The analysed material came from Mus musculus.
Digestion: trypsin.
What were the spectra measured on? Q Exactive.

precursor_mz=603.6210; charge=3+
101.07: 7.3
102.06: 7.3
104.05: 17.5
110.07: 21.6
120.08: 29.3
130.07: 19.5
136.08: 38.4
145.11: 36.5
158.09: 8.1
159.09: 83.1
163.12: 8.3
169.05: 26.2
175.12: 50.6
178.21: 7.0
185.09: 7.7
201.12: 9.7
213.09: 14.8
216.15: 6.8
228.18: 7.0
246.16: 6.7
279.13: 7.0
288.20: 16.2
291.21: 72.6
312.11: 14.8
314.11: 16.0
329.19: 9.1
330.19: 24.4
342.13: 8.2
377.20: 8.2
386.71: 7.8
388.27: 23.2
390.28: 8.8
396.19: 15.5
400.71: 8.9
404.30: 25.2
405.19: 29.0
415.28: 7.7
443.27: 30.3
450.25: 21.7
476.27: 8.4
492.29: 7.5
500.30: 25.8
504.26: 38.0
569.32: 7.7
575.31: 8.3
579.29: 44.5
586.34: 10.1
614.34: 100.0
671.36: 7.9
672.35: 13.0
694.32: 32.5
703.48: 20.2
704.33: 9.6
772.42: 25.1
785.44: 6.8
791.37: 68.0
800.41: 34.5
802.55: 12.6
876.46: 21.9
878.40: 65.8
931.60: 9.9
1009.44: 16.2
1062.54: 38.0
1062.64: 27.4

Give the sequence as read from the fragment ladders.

The precursor ion at m/z 603.6210 carries charge 3+, so its neutral mass is 1807.841 Da.

y ions in order from the C-terminus, measured from water plus a proton (19.018):
y1 175.12: +156.10 = R
y3 450.25: +275.13 = a mass that would fit F + Q
y4 579.29: +129.04 = E
y5 694.32: +115.03 = D
y6 791.37: +97.05 = P
y7 878.40: +87.03 = S
y8 1009.44: +131.04 = M
From the last y ion up to MH+: 799.41 = a gap that this step does not resolve

b ladder, starting at 1.007 for a proton, read from the N-terminus:
b2 330.19: +329.18 = a mass that would fit A + N, or G + Q, after taking off the terminal +144.10
b3 443.27: +113.08 = L/I
b4 500.30: +57.03 = G
b5 614.34: +114.04 = N
b6 800.41: +186.07 = W

The steps fix <329.18>LGNWMSPDE<275.13>R, where a mass stands for residues that they leave open. L stands for leucine or isoleucine, which have the same mass.

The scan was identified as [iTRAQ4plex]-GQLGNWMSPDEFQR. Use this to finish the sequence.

329.18: [iTRAQ4plex]-GQ, 329.182 by calculation
275.13: FQ, 275.127 by calculation
Its calculated mass is 1807.843 Da, and the precursor gives 1807.841.

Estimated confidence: very high
Explained peaks: 101.07 -> Imm-Q; 102.06 -> Imm-E; 104.05 -> Imm-M; 120.08 -> Imm-F; 145.11 -> cleaved tag; 158.09 -> y1-NH3; 159.09 -> Imm-W; 175.12 -> y1; 185.09 -> internal-SP; 213.09 -> internal-PD; 330.19 -> b2; 342.13 -> internal-PDE; 396.19 -> y6²⁺; 415.28 -> a3; 443.27 -> b3; 450.25 -> y3; 500.30 -> b4; 579.29 -> y4; 586.34 -> a5; 614.34 -> b5; 694.32 -> y5; 772.42 -> a6; 791.37 -> y6; 800.41 -> b6; 878.40 -> y7; 1009.44 -> y8